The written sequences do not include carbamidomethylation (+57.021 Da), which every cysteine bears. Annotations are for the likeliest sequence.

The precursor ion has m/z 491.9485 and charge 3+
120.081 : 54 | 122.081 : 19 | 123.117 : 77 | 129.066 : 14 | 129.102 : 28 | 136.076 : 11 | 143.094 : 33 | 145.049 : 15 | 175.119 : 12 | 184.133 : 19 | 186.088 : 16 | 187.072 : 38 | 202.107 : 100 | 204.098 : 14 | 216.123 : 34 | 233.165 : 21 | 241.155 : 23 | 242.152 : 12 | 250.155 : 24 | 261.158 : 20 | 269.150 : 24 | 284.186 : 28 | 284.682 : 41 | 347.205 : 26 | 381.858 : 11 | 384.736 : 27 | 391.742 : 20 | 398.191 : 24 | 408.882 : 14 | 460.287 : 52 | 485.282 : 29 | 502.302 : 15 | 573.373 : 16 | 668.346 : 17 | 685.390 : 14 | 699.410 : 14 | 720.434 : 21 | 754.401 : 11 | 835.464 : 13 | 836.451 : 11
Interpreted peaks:
  120.081 immonium F
  175.119 y1
  241.155 a2
  269.150 b2
  347.205 y3
  398.191 b3
  460.287 y4
  573.373 y5
  720.434 y6
  754.401 b6
  835.464 y7
Peptide: [Delta:H(2)C(2)]-IEEIKDFLLTAR
Chance of being right: 85%
Modifications: an acetaldehyde adduct on the N-terminus; Intensity explained: 27%; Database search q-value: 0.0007; Protein match: Large ribosomal subunit protein eL38 (Rpl38, Q9JJI8); Residues: 5-16; Measured neutral mass: 1472.824 Da; Order not fixed by the main ion series: I1-E2, I4-K5, T10-A11

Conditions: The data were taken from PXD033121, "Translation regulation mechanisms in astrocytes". Species: Mus musculus. Protease for the digest: trypsin. The instrument in this experiment was Q Exactive HF; ions were fragmented by HCD.